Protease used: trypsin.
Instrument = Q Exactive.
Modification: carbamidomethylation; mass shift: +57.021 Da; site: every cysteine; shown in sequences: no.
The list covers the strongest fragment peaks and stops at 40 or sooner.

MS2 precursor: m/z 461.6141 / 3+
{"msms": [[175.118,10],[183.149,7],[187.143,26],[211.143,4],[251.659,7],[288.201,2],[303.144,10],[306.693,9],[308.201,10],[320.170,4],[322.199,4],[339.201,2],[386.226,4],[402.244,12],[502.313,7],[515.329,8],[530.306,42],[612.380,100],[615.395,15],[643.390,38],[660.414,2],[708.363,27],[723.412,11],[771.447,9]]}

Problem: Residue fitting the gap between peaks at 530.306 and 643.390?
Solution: Spacing 113.084 -> leucine or isoleucine (L/I), residue mass 113.084.

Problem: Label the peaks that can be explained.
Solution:
175.118  y1
183.149  int. PL-CO
211.143  int. PL
303.144  b2-NH3
306.693  y5^2
320.170  b2
322.199  b5^2
339.201  int. LQP
386.226  b6^2
402.244  y3
502.313  a4
515.329  y4
530.306  b4
612.380  y5
615.395  a5
643.390  b5
723.412  y6-NH3
771.447  b6

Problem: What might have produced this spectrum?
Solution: YRPLLQPLQVR
Match probability: 0.99